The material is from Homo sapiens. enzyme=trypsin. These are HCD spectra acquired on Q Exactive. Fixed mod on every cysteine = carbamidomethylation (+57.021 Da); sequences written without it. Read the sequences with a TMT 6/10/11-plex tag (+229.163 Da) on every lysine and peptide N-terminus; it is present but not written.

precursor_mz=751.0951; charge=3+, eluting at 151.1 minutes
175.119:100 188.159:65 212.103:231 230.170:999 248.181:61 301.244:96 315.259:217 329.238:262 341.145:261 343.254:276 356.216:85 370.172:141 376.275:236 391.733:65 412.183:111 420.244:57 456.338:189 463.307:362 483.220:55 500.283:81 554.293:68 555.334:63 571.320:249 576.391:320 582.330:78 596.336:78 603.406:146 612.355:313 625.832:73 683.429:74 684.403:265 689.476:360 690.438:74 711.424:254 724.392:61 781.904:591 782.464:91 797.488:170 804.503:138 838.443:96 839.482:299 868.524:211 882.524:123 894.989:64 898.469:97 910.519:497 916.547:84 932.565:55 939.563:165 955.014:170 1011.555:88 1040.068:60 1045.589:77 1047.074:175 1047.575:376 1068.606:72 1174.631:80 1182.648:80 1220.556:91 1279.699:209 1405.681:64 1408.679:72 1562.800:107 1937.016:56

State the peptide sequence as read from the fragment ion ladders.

In neutral form, the 3+ precursor at m/z 751.0951 has a mass of 2250.263 Da.

For the y series, read from the C-terminus and start from water plus a proton (19.018):
y1 376.275: +357.257 = K(+229.16)
y2 463.307: +87.032 = S
y3 576.391: +113.084 = L/I
y4 689.476: +113.085 = L/I
y5 804.503: +115.027 = D
y6 932.565: +128.062 = Q
MH+ minus the last y ion: 1318.71 = a gap of unknown composition

The b series goes from the N-terminus, and its starting value is a proton (1.007):
b1 343.254: +342.247 = L/I with the terminal +229.16
b2 456.338: +113.084 = L/I
b3 603.406: +147.068 = F
b4 690.438: +87.032 = S
b 1562.800: +872.362 = a gap of unknown composition

b 690.438 plus y 932.565 differs from the neutral mass plus two protons by 629.28 = a gap of unknown composition

Putting the steps together: LLFS[gap 629.28]QDLLSK. This is not a full sequence. Leu and Ile weigh the same, so both are written L.

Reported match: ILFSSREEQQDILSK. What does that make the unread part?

SREEQ accounts for the 629.28 gap (calc. 629.277).
Peptide mass: 2250.263 Da (calculated).

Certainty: 0.99
Ions assigned:
376.28,y1
463.31,y2
576.39,y3
689.48,y4
804.50,y5
932.57,y6
898.47,y13^2+
955.01,y14^2+
343.25,b1
456.34,b2
603.41,b3
690.44,b4
596.34,b8^2+
724.39,b10^2+
1562.80,b11
781.90,b11^2+
838.44,b12^2+
894.99,b13^2+
916.55,b6-17
1045.59,b7-17
1174.63,b8-17
315.26,a1
230.17,tag ion